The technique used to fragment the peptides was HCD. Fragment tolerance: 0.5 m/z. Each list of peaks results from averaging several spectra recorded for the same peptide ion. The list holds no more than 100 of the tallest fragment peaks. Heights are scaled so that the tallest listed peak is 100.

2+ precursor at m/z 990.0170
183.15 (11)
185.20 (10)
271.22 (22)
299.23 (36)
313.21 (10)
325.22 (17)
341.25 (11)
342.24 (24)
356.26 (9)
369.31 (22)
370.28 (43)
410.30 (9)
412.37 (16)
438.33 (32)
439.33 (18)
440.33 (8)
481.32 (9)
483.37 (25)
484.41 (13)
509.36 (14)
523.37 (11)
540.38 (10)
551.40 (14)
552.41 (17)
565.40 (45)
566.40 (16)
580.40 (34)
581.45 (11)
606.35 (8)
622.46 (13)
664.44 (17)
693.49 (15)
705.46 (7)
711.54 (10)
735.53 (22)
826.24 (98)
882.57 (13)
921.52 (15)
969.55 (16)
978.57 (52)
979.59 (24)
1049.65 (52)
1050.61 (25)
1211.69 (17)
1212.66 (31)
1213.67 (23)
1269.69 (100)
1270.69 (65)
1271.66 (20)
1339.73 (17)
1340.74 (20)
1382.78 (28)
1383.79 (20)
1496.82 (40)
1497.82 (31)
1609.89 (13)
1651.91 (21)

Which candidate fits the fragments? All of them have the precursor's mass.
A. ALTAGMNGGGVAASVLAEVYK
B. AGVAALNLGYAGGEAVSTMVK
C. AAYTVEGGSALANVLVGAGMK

Answer: B

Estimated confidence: confident
Annotated peaks: 271.22: a4 | 299.23: b4 | 342.24: a5 | 370.28: b5 | 483.37: b6 | 565.40: y5 | 566.40: y5 M+1 | 580.40: b7-NH3 | 581.45: b7-NH3 M+1 | 606.35: y12^2+ | 664.44: y6 | 693.49: b8-NH3 | 735.53: y7 | 921.52: y9 | 978.57: y10 | 979.59: y10 M+1 | 1049.65: y11 | 1050.61: y11 M+1 | 1212.66: y12 | 1213.67: y12 M+1 | 1269.69: y13 | 1270.69: y13 M+1 | 1382.78: y14 | 1383.79: y14 M+1 | 1496.82: y15 | 1497.82: y15 M+1 | 1609.89: y16